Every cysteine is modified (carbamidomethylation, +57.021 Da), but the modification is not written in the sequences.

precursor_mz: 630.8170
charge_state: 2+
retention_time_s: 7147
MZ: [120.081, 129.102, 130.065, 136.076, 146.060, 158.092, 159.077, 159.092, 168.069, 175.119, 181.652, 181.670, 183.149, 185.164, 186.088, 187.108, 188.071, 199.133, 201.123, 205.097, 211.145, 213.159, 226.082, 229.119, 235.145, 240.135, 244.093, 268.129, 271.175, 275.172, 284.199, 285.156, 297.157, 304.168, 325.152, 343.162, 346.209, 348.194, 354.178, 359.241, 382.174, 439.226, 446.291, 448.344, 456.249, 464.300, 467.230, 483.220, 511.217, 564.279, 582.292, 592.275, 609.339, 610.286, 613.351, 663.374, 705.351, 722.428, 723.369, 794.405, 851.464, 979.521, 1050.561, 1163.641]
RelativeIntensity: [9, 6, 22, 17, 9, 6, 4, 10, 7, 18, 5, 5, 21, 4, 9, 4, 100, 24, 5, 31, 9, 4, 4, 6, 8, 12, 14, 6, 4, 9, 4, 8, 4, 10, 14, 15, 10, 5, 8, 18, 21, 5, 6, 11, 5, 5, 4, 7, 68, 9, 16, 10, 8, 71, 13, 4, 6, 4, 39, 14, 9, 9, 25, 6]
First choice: [Gln->pyro-Glu]-QGVGGEVLAYVW
Estimated confidence: confident
Mods: cyclisation to pyroglutamate on the N-terminus; Monoisotopic mass: 1259.6186 Da; Error: +0.6 ppm; Backbone bonds with an ion: 9 of 11; Observed mass: 1259.619 Da; Residues the ladder does not order: Q1-V3
Peak labels: 610.286 = b7, 511.217 = b6, 723.369 = b8, 205.097 = y1, 382.174 = b5, 136.076 = imm Y, 582.292 = a7, 343.162 = internal VGGE, 794.405 = b9, 325.152 = b4, 244.093 = internal GGE, 240.135 = a3, 159.092 = imm W, 304.168 = y2, 592.275 = b7-18, 354.178 = a5, 483.220 = a6, 268.129 = b3, 348.194 = internal LAY, 284.199 = internal VLA, 226.082 = internal GGE-18, 297.157 = a4, 467.230 = y3

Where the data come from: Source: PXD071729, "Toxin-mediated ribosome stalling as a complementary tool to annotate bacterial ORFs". The analysed material came from Mycobacterium tuberculosis H37Rv. Peptides were produced with trypsin as the protease. Spectra were acquired on Orbitrap Eclipse.